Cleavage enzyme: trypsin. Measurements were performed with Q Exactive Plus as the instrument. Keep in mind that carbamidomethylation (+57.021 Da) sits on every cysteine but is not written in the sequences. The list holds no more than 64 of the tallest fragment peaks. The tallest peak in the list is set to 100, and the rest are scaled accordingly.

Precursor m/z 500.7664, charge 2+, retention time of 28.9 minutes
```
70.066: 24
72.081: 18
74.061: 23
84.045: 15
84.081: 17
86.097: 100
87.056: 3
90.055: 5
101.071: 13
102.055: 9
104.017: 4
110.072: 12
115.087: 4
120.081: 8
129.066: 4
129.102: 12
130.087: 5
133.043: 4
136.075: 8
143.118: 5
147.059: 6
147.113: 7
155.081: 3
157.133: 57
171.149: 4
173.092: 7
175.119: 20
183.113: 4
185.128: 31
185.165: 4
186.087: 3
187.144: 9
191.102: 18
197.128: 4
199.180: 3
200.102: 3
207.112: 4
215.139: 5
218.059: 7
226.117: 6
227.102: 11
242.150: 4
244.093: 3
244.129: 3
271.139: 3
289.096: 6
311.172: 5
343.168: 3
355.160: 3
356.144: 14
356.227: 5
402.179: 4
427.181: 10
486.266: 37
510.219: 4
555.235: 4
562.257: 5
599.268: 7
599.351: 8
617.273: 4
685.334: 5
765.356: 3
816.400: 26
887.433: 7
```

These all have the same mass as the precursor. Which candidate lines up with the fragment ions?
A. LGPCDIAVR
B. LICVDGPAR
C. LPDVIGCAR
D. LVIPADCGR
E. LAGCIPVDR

Which one? E, LAGCIPVDR. b and y ions that find a matching peak: 2 for A, 3 for B, 2 for C, 2 for D and 8 for E.

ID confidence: 0.99
Labelled peaks: 175.119 is y1, 486.266 is y4, 599.351 is y5, 816.400 is y7, 887.433 is y8, 185.128 is b2, 242.150 is b3, 402.179 is b4, 157.133 is a2, 101.071 is int AG-CO, 129.066 is int AG, 197.128 is int PV, 218.059 is int GC, 289.096 is int AGC, 70.066 is imm(P), 72.081 is imm(V), 86.097 is imm(L/I), 133.043 is imm(C(cam))